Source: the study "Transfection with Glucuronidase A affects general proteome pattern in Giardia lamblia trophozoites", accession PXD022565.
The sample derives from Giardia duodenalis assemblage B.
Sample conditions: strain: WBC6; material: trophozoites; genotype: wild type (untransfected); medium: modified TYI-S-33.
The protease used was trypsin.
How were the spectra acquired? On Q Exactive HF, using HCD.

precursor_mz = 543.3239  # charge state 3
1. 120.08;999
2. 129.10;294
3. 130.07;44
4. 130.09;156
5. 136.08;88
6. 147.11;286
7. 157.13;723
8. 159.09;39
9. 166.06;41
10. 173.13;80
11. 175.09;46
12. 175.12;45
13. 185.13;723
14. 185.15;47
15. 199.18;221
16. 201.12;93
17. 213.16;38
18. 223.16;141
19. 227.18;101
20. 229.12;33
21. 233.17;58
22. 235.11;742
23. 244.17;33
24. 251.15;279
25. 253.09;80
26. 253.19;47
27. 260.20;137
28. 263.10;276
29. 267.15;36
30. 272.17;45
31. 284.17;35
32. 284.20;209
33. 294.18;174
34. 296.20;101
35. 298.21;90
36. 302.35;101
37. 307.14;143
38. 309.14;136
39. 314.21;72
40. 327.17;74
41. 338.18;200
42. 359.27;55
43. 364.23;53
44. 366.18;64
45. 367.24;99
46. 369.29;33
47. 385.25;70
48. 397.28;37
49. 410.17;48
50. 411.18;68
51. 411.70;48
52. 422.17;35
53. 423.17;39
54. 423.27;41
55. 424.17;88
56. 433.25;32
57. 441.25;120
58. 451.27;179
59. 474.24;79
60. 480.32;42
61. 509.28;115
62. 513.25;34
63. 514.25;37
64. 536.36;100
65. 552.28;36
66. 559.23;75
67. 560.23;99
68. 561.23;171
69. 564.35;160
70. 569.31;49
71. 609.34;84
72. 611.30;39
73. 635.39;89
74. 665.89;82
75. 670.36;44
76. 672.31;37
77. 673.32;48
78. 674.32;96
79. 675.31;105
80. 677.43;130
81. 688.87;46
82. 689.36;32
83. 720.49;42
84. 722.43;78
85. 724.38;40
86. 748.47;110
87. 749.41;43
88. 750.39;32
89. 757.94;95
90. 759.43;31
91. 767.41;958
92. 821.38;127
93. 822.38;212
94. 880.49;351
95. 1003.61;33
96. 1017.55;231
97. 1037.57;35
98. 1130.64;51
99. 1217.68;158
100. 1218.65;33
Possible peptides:
- IALISLHLPTQFFK, probability 0.99
Molecular formula: C80H126N18O18
Calculated mass: 1626.9497 Da
Explained intensity: 61%
Fragment matches: F immonium (120.08) | y1-H2O+ (129.10) | y1-NH3+ (130.09) | y1+ (147.11) | a2+ (157.13) | int IS-CO (173.13) | b2+ (185.13) | int LI-CO (199.18) | int IS (201.12) | int LH-CO (223.16) | int LI (227.18) | int LH (251.15) | y2+ (294.18) | int LIS-H2O (296.20) | b3+ (298.21) | int LIS (314.21) | y5-NH3++ (327.17) | int SLH (338.18) | int LHL (364.23) | int ALIS (385.25) | y3+ (441.25) | int ISLH (451.27) | int PTQF (474.24) | b5-H2O+ (480.32) | y8++ (509.28) | y4-NH3+ (552.28) | y4+ (569.31) | y10++ (609.34) | y11++ (665.89) | y5+ (670.36) | y12++ (722.43) | b7+ (748.47) | y6-H2O+ (749.41) | y6-NH3+ (750.39) | y13++ (757.94) | y6+ (767.41) | y7+ (880.49) | y8+ (1017.55) | y9+ (1130.64) | y10+ (1217.68)